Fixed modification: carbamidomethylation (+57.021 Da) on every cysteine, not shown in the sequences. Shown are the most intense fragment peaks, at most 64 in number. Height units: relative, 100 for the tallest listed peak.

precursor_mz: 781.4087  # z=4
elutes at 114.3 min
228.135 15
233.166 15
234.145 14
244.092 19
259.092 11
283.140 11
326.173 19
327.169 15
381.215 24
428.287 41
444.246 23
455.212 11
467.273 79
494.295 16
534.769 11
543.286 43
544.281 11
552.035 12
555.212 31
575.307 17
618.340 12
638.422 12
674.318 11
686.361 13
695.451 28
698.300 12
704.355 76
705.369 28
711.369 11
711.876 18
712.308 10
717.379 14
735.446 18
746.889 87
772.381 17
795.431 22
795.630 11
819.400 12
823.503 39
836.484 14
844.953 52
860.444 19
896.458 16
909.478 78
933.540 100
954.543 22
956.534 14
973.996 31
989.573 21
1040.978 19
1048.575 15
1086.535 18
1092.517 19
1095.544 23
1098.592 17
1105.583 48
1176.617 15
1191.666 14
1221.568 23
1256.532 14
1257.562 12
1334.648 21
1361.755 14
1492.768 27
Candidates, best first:
1) VVEKDSDVLLHWAPVEEAGDPTQILFSK (prob. 90%)
Formula: C142H220N34O45
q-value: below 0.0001
Neutral mass: 3121.606 Da
Identified fragments: y(2) +SK = 234.145; y(3) +F = 381.215; y(4) +L = 494.295; y(6) +QI = 735.446; y(7) +T = 836.484; y(8) +P = 933.540; y(8)(2+) = 467.273; y(9) +D = 1048.575; y(10) +G = 1105.583; y(11) +A = 1176.617; b(10) = 1098.592; b(11)(2+) +H = 618.340; b(12)(2+) +W = 711.369; b(13) +A = 1492.768; b(13)(2+) = 746.889; b(14)(2+) +P = 795.431; b(15)(2+) +V = 844.953; b(16)(2+) +E = 909.478; b(17)(2+) +E = 973.996; b(20)(2+) +AGD = 1095.544; b(20)-18(2+) = 1086.535; int(AGD) = 244.092; int(EE) = 259.092; int(PVE) = 326.173; int(PTQ) = 327.169; int(PVEE) = 455.212; b(12)(2+) 13C = 711.876

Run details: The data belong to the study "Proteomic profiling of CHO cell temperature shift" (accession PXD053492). The biological source of the sample is Cricetulus griseus. Sample details: strain: CHO-K1 (monoclonal antibody producing); material: cells; medium: SFM-II; treatment: 37 °C (no shift). Proteolysis: trypsin. Spectra from Orbitrap Eclipse, fragmentation method HCD.